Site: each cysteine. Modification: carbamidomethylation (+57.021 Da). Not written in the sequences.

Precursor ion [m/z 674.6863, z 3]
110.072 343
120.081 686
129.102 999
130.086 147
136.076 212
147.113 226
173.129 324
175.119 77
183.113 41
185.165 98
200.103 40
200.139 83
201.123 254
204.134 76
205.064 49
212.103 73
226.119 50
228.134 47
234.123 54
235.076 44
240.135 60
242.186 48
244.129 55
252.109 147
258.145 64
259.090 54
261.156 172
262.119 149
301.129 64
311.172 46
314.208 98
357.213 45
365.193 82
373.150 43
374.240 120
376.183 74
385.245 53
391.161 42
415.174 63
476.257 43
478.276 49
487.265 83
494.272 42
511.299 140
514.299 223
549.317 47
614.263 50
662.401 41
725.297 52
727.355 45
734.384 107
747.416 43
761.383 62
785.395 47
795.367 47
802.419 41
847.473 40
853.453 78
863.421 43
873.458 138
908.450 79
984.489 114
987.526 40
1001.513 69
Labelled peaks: {"y1 +K": 147.113, "y3 +NL": 374.240, "y4 +H": 511.299, "y6 +QY": 802.419, "y7 +A": 873.458, "y8 +Q": 1001.513, "b2 +IK": 242.186, "b6": 761.383, "b7 +F": 908.450, "y1-H2O": 129.102, "y1-NH3": 130.086, "y3-NH3": 357.213, "y4-NH3": 494.272, "y6-NH3": 785.395, "y8-NH3": 984.489, "internal HNL": 365.193, "internal EFN-H2O": 373.150, "internal EFN": 391.161, "internal YHN": 415.174, "immonium H": 110.072, "immonium F": 120.081, "immonium Y": 136.076}
Sequences that fit:
  IKEEFNFLQAQYHNLK [98%]
PTMs: none | Calculated monoisotopic mass: 2021.0371 Da | Mass error: +0.0 ppm | Cleavages seen: 9 of 15 | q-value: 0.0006 | Measured neutral mass: 2021.037 Da | Order not fixed by the main ion series: I1-K2, E3-N6, Q11-Y12, N14-L15

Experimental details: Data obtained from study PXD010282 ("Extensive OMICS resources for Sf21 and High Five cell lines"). The study covers Spodoptera frugiperda and Trichoplusia ni. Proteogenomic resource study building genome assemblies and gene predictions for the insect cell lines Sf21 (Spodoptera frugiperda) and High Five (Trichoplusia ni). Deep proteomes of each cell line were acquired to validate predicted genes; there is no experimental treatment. Sample details: strain: Sf21; material: cells; extract: tryptic peptides, high pH reversed-phase prefractionated; method: MaxQuant Andromeda peak list, HCD FTMS. Proteolysis was carried out with trypsin. Processing: isotope clusters collapsed and converted to charge 1; other peaks left as measured.